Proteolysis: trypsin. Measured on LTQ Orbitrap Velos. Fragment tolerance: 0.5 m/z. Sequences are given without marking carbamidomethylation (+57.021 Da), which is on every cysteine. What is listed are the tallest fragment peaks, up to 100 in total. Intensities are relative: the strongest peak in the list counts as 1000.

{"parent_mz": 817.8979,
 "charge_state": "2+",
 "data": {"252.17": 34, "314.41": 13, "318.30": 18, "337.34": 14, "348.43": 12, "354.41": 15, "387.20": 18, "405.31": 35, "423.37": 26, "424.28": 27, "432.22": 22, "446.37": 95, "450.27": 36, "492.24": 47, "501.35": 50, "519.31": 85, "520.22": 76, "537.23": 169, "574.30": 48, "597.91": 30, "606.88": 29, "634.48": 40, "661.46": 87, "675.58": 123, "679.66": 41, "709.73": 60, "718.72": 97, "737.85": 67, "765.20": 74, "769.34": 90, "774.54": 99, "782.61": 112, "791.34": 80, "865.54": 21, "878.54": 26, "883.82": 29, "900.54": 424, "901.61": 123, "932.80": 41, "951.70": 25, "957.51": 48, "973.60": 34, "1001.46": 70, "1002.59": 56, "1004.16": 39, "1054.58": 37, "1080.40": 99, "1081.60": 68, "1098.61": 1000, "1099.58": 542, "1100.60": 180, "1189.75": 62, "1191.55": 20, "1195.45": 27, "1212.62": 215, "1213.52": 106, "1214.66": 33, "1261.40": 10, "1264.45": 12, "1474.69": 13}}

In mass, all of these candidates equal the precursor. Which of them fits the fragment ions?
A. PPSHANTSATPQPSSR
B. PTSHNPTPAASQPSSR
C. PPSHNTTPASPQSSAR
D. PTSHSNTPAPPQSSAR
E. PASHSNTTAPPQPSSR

Choice B (PTSHNPTPAASQPSSR). Matching the b and y ions to the spectrum gives 5 for A, 17 for B, 6 for C, 6 for D and 4 for E.

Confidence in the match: 99%
Peak identities:
ion	m/z
y_4	446.37
y_5	574.30
y_6	661.46
y_9	900.54
y_10	1001.46
y_10++	501.35
y_11	1098.61
y_12	1212.62
y_12++	606.88
y_13++	675.58
y_15++	769.34
b_4	423.37
b_5	537.23
b_6	634.48
b_12	1189.75
b_4-H2O	405.31
b_5-H2O	519.31
b_10-NH3	957.51
y_14++ or b_7-NH3	718.72
y_9 isotope	901.61
y_10 isotope	1002.59
y_11 isotope	1099.58
y_12 isotope	1213.52